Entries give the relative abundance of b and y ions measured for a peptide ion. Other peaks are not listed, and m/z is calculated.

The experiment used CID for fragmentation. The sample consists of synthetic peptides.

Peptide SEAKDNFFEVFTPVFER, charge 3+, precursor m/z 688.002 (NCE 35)
217.08 | 0.050 b2
275.65 | 0.020 y4²⁺
288.12 | 0.030 b3
304.16 | 0.020 y2
324.18 | 0.180 y5²⁺
374.70 | 0.130 y6²⁺
416.21 | 0.020 b4
448.24 | 0.080 y7²⁺
451.23 | 0.080 y3
470.21 | 0.030 b8²⁺
497.77 | 0.030 y8²⁺
531.24 | 0.070 b5
534.74 | 0.070 b9²⁺
550.30 | 0.090 y4
562.29 | 0.040 y9²⁺
584.27 | 0.240 b10²⁺
635.83 | 0.060 y10²⁺
645.28 | 0.130 b6
647.35 | 1.000 y5
657.80 | 0.150 b11²⁺
708.33 | 0.410 b12²⁺
709.36 | 0.260 y11²⁺
748.40 | 0.490 y6
756.85 | 0.020 b13²⁺
766.38 | 0.020 y12²⁺
792.35 | 0.090 b7
806.39 | 0.040 b14²⁺
879.92 | 0.090 b15²⁺
887.94 | 0.040 y14²⁺
895.47 | 0.450 y7
923.46 | 0.190 y15²⁺
939.42 | 0.080 b8
944.44 | 0.190 b16²⁺
994.54 | 0.050 y8
1068.46 | 0.140 b9
1123.58 | 0.010 y9
1167.53 | 0.090 b10
1314.60 | 0.020 b11
1415.65 | 0.030 b12
1417.72 | 0.010 y11

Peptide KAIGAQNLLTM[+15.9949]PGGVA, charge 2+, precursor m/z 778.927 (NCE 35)
313.22 | 0.030 b3
400.22 | 0.540 y5
441.28 | 0.030 b5
547.25 | 0.120 y6
569.34 | 0.040 b6
579.32 | 0.010 b11²⁺
627.85 | 0.010 b12²⁺
648.30 | 0.160 y7
656.36 | 0.050 b13²⁺
683.38 | 0.050 b7
684.87 | 0.190 b14²⁺
734.40 | 1.000 b15²⁺
761.39 | 0.190 y8
796.47 | 0.150 b8
874.47 | 0.030 y9
909.55 | 0.270 b9
988.51 | 0.030 y10
1010.60 | 0.190 b10
1116.57 | 0.020 y11
1157.63 | 0.980 b11
1244.63 | 0.040 y13
1357.71 | 0.020 y14

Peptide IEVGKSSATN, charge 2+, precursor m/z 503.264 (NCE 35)
234.11 | 0.030 y2
243.13 | 0.570 b2
342.20 | 0.110 b3
382.20 | 0.020 y8²⁺
386.71 | 0.080 b8²⁺
399.22 | 0.020 b4
437.24 | 0.090 b9²⁺
446.72 | 0.040 y9²⁺
479.21 | 0.040 y5
527.32 | 0.030 b5
607.30 | 0.030 y6
614.35 | 0.020 b6
664.33 | 0.280 y7
701.38 | 0.020 b7
763.39 | 1.000 y8
772.42 | 0.050 b8
873.47 | 0.130 b9
892.44 | 0.030 y9

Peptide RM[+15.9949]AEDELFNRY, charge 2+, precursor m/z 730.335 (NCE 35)
619.25 | 0.500 b5
639.80 | 0.250 b10²⁺
712.38 | 0.750 y5
841.42 | 1.000 y6
956.45 | 0.125 y7

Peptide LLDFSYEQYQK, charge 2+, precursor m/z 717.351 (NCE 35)
227.18 | 0.130 b2
275.17 | 0.050 y2
342.20 | 0.330 b3
429.70 | 0.010 y6²⁺
438.23 | 0.240 y3
473.22 | 0.010 y7²⁺
489.27 | 0.120 b4
546.75 | 0.020 y8²⁺
566.29 | 0.290 y4
576.30 | 0.160 b5
604.27 | 0.130 y9²⁺
660.81 | 0.060 y10²⁺
695.34 | 0.460 y5
739.37 | 0.110 b6
858.40 | 0.640 y6
868.41 | 0.140 b7
945.43 | 0.900 y7
996.47 | 0.160 b8
1092.50 | 0.440 y8
1159.53 | 0.090 b9
1207.53 | 1.000 y9
1287.59 | 0.220 b10
1320.61 | 0.030 y10

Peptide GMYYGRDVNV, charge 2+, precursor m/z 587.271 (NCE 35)
189.07 | 0.040 b2
232.13 | 0.290 y2
330.18 | 0.020 y6²⁺
331.20 | 0.030 y3
352.13 | 0.260 b3
411.71 | 0.040 y7²⁺
446.22 | 0.020 y4
471.71 | 0.080 b8²⁺
493.24 | 1.000 y8²⁺
515.20 | 0.370 b4
528.73 | 0.780 b9²⁺
558.76 | 0.020 y9²⁺
572.22 | 0.030 b5
602.33 | 0.050 y5
659.35 | 0.600 y6
728.32 | 0.090 b6
822.41 | 0.530 y7
843.35 | 0.070 b7
942.41 | 0.810 b8
985.47 | 0.200 y8
1056.46 | 0.080 b9

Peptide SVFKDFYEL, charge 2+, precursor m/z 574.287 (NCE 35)
187.11 | 0.160 b2
261.14 | 0.080 y2
289.15 | 0.020 b5²⁺
334.18 | 0.050 b3
424.21 | 0.100 y3
444.22 | 0.050 b7²⁺
462.27 | 0.050 b4
481.24 | 0.110 y7²⁺
508.74 | 1.000 b8²⁺
530.77 | 0.020 y8²⁺
686.30 | 0.040 y5
724.37 | 0.160 b6
814.40 | 0.080 y6
887.43 | 0.340 b7
961.47 | 0.830 y7
1016.47 | 0.660 b8

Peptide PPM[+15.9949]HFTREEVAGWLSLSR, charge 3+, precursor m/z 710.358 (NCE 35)
375.24 | 0.167 y3
442.22 | 0.167 b7²⁺
462.27 | 0.333 y4
506.74 | 0.083 b8²⁺
559.30 | 0.083 y10²⁺
571.26 | 0.333 b9²⁺
575.35 | 0.417 y5
620.79 | 0.167 b10²⁺
626.28 | 0.083 b5
656.31 | 0.916 b11²⁺
684.82 | 0.250 b12²⁺
701.88 | 1.000 y12²⁺
727.32 | 0.083 b6
752.40 | 0.250 y13²⁺
761.43 | 0.250 y6
777.86 | 0.250 b13²⁺
818.45 | 0.667 y7
825.93 | 0.500 y14²⁺
834.40 | 0.333 b14²⁺
889.49 | 0.500 y8
894.46 | 0.833 y15²⁺
934.46 | 0.167 b16²⁺
967.98 | 0.167 y16²⁺
988.56 | 0.250 y9
1016.51 | 0.500 y17²⁺
1117.60 | 0.083 y10

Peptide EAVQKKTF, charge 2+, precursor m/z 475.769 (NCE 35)
201.09 | 0.333 b2
267.13 | 0.500 y2
375.73 | 0.667 y6²⁺
393.23 | 1.000 b7²⁺
395.23 | 0.333 y3
411.25 | 0.500 y7²⁺
523.32 | 0.333 y4
651.38 | 0.500 y5
684.40 | 0.500 b6
750.45 | 0.333 y6

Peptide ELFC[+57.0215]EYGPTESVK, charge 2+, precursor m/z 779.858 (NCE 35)
243.13 | 0.020 b2
333.21 | 0.090 y3
390.20 | 0.040 b3
440.72 | 0.050 y8²⁺
462.26 | 0.040 y4
550.23 | 0.030 b4
585.26 | 0.160 y10²⁺
658.79 | 0.540 y11²⁺
660.36 | 0.310 y6
679.28 | 0.090 b5
715.34 | 0.020 y12²⁺
717.38 | 1.000 y7
842.34 | 0.200 b6
880.44 | 0.610 y8
899.36 | 0.090 b7
1009.48 | 0.350 y9
1097.46 | 0.020 b9
1169.51 | 0.300 y10
1226.50 | 0.060 b10
1313.54 | 0.020 b11
1316.58 | 0.080 y11
1412.60 | 0.050 b12